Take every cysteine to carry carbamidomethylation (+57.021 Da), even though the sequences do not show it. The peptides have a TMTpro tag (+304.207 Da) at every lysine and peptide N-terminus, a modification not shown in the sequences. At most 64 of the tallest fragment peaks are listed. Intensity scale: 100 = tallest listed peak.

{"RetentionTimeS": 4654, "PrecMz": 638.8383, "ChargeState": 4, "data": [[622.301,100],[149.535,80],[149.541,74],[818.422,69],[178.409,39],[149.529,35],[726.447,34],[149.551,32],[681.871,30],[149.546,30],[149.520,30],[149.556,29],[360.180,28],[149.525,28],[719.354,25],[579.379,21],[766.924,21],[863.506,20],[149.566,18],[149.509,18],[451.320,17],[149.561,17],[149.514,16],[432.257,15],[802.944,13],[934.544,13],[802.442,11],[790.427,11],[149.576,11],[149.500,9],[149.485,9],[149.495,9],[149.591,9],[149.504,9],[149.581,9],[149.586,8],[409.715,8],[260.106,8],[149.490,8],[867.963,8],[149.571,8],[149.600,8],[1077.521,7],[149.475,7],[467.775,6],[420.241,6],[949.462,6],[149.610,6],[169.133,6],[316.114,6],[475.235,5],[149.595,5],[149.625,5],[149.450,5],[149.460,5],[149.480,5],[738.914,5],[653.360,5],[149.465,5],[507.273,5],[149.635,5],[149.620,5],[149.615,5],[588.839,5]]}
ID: DSDPVMAGIGEEIAHFQK [99%]
Modified residues: only the fixed ones
Calculated monoisotopic mass: 2551.3238 Da
Mass error: +0.1 ppm
Intensity explained: 41%
Cleavages seen: 16 of 17
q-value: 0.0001
Protein's organism: Homo sapiens
Assignments: internal MAG = 260.106 | internal GEE = 316.114 | b1 = 420.241 | y4^2 = 432.257 | y1 = 451.320 | y5^2 = 467.775 | b2 = 507.273 | y2 = 579.379 | y7^2 = 588.839 | b3 = 622.301 | y8^2 = 653.360 | y9^2 = 681.871 | b4 = 719.354 | y3 = 726.447 | y11^2 = 766.924 | a5 = 790.427 | y12^2 = 802.442 | y12^2+i = 802.944 | b5 = 818.422 | y4 = 863.506 | y13^2 = 867.963 | y5 = 934.544 | b6 = 949.462 | b8 = 1077.521

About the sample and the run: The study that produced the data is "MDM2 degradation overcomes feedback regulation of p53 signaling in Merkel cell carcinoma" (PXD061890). Sample origin: Homo sapiens. Proteolysis was carried out with trypsin. The instrument in this experiment was Orbitrap Fusion Lumos; ions were fragmented by HCD.